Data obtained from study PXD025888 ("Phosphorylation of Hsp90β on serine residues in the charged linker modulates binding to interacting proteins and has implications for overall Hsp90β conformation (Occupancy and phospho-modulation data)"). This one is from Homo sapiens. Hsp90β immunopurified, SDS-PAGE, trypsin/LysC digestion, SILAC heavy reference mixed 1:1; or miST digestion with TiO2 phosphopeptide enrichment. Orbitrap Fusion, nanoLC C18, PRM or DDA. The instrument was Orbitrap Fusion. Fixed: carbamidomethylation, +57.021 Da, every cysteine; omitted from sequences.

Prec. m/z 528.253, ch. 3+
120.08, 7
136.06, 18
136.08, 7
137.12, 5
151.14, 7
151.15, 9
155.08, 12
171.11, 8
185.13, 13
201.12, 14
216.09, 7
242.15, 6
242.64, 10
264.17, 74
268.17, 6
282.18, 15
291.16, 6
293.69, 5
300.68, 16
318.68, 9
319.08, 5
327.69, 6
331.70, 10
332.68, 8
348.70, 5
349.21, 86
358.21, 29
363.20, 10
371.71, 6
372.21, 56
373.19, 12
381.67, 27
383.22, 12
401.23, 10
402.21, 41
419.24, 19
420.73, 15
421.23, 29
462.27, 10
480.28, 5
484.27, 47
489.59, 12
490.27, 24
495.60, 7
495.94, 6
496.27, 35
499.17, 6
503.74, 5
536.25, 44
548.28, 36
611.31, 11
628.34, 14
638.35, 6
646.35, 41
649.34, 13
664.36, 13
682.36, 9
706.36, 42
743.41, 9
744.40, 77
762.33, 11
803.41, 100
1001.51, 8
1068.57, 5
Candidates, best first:
1. R[Label:13C(6)15N(4)]PHT[Phospho]PTPGIYMGR[Label:13C(6)15N(4)] - 0.99
Molecular formula: C53[13C]12H104N13[15N]8O20PS
Theoretical neutral mass: 1581.7390 Da
Intensity explained: 44%
Protein: Transformer-2 protein homolog beta (TRA2B, P62995)
Residues: 198-210
Species: Homo sapiens
Order taken from the database: R1-P2, P5-T6
Peak assignments: [(803.41, "y7+"), (264.17, "b2+"), (484.27, "b4-H3PO4+"), (536.25, "y4+"), (706.36, "y6+"), (402.21, "y7++"), (381.67, "b6-H2O++"), (649.34, "y5+"), (185.13, "y1+"), (383.22, "b3-H2O+"), (155.08, "int(PG)"), (373.19, "y3+"), (762.33, "b6-H2O+"), (611.31, "y11-H3PO4++"), (242.64, "b4-H3PO4++"), (401.23, "b3+"), (682.36, "b6-H3PO4+"), (171.11, "int(GI)"), (1001.51, "y9+"), (495.60, "precursor-H3PO4+++"), (136.08, "immonium Y"), (495.94, "precursor-H3PO4+++ 13C"), (291.16, "b5-H3PO4++"), (242.15, "y2+"), (268.17, "int(PGI)"), (319.08, "int(HT[Phospho])")]